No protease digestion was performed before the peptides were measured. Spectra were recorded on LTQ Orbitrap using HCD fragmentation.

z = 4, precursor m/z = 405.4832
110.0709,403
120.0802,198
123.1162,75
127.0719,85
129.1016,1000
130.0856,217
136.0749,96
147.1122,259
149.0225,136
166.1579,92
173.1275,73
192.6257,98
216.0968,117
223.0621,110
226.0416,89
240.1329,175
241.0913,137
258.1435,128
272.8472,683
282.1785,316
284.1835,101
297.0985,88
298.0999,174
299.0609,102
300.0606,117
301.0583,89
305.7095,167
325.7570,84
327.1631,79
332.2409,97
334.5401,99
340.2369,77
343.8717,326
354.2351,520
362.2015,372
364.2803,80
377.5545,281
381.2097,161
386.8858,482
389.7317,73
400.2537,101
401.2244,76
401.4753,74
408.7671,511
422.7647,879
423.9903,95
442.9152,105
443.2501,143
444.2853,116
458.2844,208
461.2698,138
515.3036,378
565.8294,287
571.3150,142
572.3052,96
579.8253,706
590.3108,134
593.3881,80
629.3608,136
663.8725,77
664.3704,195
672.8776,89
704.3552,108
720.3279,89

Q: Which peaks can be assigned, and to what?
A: 147.1122 -> y1 +K | 362.2015 -> y3 +SQ | 461.2698 -> y4 +V | 590.3108 -> y5 +E | 704.3552 -> y6 +N | 192.6257 -> b3²⁺ +RAR | 305.7095 -> b5²⁺ +LL | 354.2351 -> b6²⁺ +P | 422.7647 -> b7²⁺ +H | 282.1785 -> b7³⁺ | 458.2844 -> b8²⁺ +A | 515.3036 -> b9²⁺ +N | 343.8717 -> b9³⁺ | 579.8253 -> b10²⁺ +E | 386.8858 -> b10³⁺ | 629.3608 -> b11²⁺ +V | 672.8776 -> b12²⁺ +S | 129.1016 -> y1-H2O | 130.0856 -> y1-NH3 | 258.1435 -> y2-NH3 | 572.3052 -> y5-H2O | 593.3881 -> b5-NH3 | 571.3150 -> b10-NH3²⁺ | 663.8725 -> b12-H2O²⁺ | 401.2244 -> p-NH3⁴⁺ | 216.0968 -> int. SQ | 110.0709 -> imm(H) | 401.4753 -> p-NH3⁴⁺ isotope

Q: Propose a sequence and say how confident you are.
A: {"RARLLPHANEVSQK": "99%"}